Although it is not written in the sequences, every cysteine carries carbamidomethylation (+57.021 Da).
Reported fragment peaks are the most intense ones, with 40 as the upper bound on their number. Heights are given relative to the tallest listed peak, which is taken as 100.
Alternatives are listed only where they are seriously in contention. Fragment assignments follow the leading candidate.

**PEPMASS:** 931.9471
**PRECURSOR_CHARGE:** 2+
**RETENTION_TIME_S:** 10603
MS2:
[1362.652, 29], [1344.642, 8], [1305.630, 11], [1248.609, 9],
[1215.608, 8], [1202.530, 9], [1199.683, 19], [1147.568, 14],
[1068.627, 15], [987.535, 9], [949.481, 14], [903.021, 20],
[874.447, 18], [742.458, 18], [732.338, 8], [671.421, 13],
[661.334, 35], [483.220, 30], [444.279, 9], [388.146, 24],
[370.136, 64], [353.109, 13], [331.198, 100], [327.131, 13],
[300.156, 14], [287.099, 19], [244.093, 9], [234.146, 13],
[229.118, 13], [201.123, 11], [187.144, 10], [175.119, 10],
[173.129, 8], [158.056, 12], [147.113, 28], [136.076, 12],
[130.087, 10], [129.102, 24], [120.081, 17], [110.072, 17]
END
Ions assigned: 147.11: y1 +K | 234.15: y2 +S | 331.20: y3 +P | 444.28: y4 +I | 661.33: y6 +GC | 874.45: y8 +NV | 987.54: y9 +L | 1147.57: y10 +C | 1248.61: y11 +T | 1305.63: y12 +G | 1362.65: y13 +G | 158.06: b1 +[+43.0058]-N | 287.10: b2 +E | 388.15: b3 +T | 129.10: y1-H2O | 130.09: y1-NH3 | 1344.64: y13-H2O | 370.14: b3-H2O | 483.22: b4-H2O
Rank 1: [+43.0058]-NETLGGTCLNVGCIPSK
Probability: 99%
Mods: carbamylation on the N-terminus; Formula: C75H127N23O28S2; Calculated mass: 1861.8662 Da; Bond coverage: 14 of 16; Protein match: Dihydrolipoyl dehydrogenase, mitochondrial (DLD, P09622); Position in protein: 73-89; Precursor neutral mass: 1861.880 Da; Order not fixed by the main ion series: N10-V11, G12-C13

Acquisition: This sample is of Homo sapiens origin. Conditions of this sample: material: cell line; strain: KURAMOCHI. The sample was digested using trypsin. The experiment used HCD for fragmentation.